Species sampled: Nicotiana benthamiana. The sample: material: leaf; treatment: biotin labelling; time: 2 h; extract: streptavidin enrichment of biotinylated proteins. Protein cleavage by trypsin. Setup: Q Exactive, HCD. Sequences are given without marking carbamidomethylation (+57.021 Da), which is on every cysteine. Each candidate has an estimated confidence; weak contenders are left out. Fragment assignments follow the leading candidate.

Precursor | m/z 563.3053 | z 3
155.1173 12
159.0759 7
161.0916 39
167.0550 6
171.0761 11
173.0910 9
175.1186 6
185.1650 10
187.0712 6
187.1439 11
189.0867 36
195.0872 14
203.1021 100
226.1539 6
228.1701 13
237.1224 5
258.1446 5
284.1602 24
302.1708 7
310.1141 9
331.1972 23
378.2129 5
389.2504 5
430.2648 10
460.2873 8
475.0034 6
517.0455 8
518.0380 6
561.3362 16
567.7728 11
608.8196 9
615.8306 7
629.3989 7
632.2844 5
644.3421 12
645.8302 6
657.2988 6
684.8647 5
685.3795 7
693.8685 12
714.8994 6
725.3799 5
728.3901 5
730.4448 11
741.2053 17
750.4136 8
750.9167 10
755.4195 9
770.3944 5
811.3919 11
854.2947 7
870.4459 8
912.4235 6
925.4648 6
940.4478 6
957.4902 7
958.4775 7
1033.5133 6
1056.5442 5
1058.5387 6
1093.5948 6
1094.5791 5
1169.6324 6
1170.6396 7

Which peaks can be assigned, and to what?
629.3989 = y(6) | 730.4448 = y(7) | 1093.5948 = y(10) | 615.8306 = y(11)^2 | 644.3421 = y(12)^2 | 693.8685 = y(13)^2 | 750.4136 = y(14)^2 | 189.0867 = b(2) | 302.1708 = b(3) | 811.3919 = b(8) | 159.0759 = y(2)-H2O | 684.8647 = y(13)-H2O^2 | 171.0761 = b(2)-H2O | 284.1602 = b(3)-H2O | 940.4478 = b(9)-H2O | 161.0916 = a(2) | 310.1141 = internal-GHD | 750.9167 = y(14)^2 iso1

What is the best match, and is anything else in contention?
STLVGHDTFTKVKPSA
Conf.: 99%

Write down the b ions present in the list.
b2, b3 and b8.

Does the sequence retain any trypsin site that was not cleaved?
The sequence shows 1: after K11.

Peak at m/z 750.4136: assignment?
The peak at m/z 750.4136 comes from y(14)^2, that is, the last 14 residues (LVGHDTFTKVKPSA), charge 2+.

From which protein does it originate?
Streptavidin (P22629, Streptomyces avidinii), residues 146 to 161.